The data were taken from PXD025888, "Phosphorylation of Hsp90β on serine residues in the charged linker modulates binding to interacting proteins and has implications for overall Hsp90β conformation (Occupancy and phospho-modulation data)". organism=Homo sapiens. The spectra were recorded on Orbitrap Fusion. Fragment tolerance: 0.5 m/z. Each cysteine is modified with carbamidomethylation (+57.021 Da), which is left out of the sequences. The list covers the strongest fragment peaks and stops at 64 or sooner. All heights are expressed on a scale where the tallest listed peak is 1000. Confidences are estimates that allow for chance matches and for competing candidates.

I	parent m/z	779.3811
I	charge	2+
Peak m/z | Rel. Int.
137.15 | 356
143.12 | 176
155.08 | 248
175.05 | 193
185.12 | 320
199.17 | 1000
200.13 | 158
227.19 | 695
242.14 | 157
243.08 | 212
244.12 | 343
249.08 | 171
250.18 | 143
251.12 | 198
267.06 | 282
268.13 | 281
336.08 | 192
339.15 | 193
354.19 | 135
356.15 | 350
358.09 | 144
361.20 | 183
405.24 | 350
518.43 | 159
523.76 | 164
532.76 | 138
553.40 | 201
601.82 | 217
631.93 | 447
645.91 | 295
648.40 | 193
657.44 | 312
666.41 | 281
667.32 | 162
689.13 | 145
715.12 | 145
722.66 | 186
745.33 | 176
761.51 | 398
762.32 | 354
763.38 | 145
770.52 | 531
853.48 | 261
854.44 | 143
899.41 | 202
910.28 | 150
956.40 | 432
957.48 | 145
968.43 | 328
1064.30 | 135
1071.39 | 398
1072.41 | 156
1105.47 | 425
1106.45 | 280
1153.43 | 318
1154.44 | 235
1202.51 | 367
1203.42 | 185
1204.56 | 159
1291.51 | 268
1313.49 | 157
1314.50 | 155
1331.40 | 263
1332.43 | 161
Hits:
  LLEMDGHNQDHLK[Label:13C(6)15N(2)]: 99%
Molecular formula: C59[13C]6H104N18[15N]2O22S; Theoretical neutral mass: 1556.7497 Da; Mass error: -1.3 ppm; Cleavages seen: 10 of 12; Organism: Homo sapiens; Measured neutral mass: 1556.748 Da; Order not shown by the fragments: Q9-D10
Marked peaks: 137.15 = y1-H2O, 155.08 = y1, 199.17 = a2, 227.19 = b2, 251.12 = y2-NH3, 268.13 = y2, 339.15 = b3-NH3, 356.15 = b3, 405.24 = y3, 601.82 = y10^2, 645.91 = b11^2, 648.40 = y5, 666.41 = y11^2, 745.33 = y6-NH3, 762.32 = y6, 763.38 = y6 13C, 770.52 = precursor-H2O^2, 899.41 = y7, 910.28 = b8, 956.40 = y8, 957.48 = y8 13C, 1071.39 = y9, 1072.41 = y9 13C, 1153.43 = b10, 1154.44 = b10 13C, 1202.51 = y10, 1203.42 = y10 13C, 1313.49 = y11-H2O, 1331.40 = y11, 1332.43 = y11 13C